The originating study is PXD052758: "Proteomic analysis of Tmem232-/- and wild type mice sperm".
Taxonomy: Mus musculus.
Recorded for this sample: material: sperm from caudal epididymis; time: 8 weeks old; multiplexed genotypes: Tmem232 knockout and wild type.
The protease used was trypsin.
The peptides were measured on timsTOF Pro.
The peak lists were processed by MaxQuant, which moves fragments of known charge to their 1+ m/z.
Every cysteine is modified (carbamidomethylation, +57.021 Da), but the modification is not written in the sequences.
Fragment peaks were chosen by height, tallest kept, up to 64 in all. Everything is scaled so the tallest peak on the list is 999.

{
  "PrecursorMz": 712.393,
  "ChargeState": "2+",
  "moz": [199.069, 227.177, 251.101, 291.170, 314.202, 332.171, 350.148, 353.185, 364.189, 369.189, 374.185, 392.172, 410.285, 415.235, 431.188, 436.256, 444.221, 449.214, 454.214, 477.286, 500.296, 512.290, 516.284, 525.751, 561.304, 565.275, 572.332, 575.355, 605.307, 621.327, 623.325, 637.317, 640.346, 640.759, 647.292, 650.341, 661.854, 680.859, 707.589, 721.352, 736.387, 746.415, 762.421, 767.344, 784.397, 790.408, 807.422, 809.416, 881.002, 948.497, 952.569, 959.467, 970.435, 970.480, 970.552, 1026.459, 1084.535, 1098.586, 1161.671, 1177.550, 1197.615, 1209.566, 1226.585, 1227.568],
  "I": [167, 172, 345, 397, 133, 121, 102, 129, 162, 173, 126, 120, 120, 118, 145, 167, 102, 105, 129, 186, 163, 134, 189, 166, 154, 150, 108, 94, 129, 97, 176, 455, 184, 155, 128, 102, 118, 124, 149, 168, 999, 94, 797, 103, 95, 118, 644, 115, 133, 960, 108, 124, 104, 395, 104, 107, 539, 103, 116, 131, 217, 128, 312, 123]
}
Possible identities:
#1 ILLNYAVLMSMR (very strong)
Mods: none | Elemental formula: C64H110N16O16S2 | Calculated monoisotopic mass: 1422.7727 Da | Intensity explained: 28% | Protein's organism: Mus musculus | Observed mass: 1422.771 Da | Stretches of unproven order: L8-R12
Fragment annotation: y6 at 736.387, y7 at 807.422, y9 at 1084.535, y5 at 637.317, y8 at 970.480, y10 at 1197.615, b2 at 227.177, AVLM internal at 415.235, y7-NH3 at 790.408